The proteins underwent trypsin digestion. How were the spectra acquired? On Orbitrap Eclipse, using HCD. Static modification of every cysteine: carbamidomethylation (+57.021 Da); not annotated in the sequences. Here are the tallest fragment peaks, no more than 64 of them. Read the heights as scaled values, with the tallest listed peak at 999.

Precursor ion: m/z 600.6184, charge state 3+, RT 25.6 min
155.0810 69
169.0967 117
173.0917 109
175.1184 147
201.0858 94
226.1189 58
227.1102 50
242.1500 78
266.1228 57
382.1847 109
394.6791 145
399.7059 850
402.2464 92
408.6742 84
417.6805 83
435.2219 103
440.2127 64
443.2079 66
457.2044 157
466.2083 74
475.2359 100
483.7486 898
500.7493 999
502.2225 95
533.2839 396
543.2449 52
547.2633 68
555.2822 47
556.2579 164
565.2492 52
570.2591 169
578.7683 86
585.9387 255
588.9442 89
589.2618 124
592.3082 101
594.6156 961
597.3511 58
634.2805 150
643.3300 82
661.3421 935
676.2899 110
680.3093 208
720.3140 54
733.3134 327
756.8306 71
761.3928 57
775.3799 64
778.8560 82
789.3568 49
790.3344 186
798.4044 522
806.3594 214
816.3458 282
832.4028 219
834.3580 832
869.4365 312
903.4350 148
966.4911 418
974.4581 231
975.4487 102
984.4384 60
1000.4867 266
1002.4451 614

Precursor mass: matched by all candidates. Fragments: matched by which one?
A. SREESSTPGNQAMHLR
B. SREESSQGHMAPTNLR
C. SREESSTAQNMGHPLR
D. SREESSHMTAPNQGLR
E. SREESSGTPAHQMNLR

Answer E: SREESSGTPAHQMNLR. Matched b and y ions: 9 for A, 8 for B, 6 for C, 6 for D and 22 for E.

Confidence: 99%
Peak assignments:
* 169.0967 = int PA
* 175.1184 = y(1)
* 227.1102 = b(2)-NH3
* 266.1228 = int HQ
* 399.7059 = y(6)²⁺
* 402.2464 = y(3)
* 408.6742 = b(8)-H2O²⁺
* 417.6805 = b(8)²⁺
* 435.2219 = y(7)²⁺
* 457.2044 = b(9)-H2O²⁺
* 466.2083 = b(9)²⁺
* 475.2359 = y(8)-NH3²⁺
* 483.7486 = y(8)²⁺
* 502.2225 = b(4)
* 533.2839 = y(4)
* 565.2492 = int PAHQM
* 570.2591 = b(11)²⁺
* 589.2618 = b(5)
* 594.6156 = parent-H2O³⁺
* 634.2805 = b(12)²⁺
* 661.3421 = y(5)
* 676.2899 = b(6)
* 733.3134 = b(7)
* 756.8306 = b(14)²⁺
* 778.8560 = y(14)²⁺
* 798.4044 = y(6)
* 806.3594 = a(8)
* 816.3458 = b(8)-H2O
* 834.3580 = b(8)
* 869.4365 = y(7)
* 966.4911 = y(8)
* 984.4384 = b(10)-H2O
* 1002.4451 = b(10)